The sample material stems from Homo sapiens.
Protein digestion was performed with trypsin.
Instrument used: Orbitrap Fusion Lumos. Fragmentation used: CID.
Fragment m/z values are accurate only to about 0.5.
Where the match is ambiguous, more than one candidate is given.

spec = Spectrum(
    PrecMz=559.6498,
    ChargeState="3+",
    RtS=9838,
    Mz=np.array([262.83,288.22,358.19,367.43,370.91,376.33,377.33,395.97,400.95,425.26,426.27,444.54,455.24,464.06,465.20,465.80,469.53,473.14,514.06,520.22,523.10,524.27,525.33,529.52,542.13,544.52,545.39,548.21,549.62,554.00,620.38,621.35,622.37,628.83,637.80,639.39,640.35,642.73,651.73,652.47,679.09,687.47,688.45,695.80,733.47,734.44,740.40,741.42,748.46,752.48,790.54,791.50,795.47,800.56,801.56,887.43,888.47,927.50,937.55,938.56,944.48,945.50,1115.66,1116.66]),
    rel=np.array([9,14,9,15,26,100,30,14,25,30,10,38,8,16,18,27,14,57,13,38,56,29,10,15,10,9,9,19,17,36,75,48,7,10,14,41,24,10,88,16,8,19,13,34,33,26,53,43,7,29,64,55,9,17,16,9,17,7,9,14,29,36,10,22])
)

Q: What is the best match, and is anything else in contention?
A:
1. (+229.16)-VGSFLGFTDVHIR: 99%

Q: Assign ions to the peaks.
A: 288.22 [y2+ +IR] | 425.26 [y3+ +H] | 262.83 [y4++ +V] | 639.39 [y5+ +D] | 740.40 [y6+ +T] | 370.91 [y6++] | 887.43 [y7+ +F] | 444.54 [y7++] | 944.48 [y8+ +G] | 529.52 [y9++ +L] | 620.38 [b4+] | 733.47 [b5+ +L] | 790.54 [b6+ +G] | 395.97 [b6++] | 937.55 [b7+ +F] | 469.53 [b7++] | 695.80 [b11++] | 927.50 [y8-NH3+] | 455.24 [b3-H2O+] | 554.00 [precursor-H2O+++] | 426.27 [y3+ iso1]

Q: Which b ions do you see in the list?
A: b4, b5, b6, b7 and b11.

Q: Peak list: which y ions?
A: y2, y3, y4, y5, y6, y7, y8 and y9.

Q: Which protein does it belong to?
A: Guanine nucleotide exchange factor subunit RIC1 (RIC1, Q4ADV7), residues 195 to 207.

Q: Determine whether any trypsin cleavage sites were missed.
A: No missed cleavages.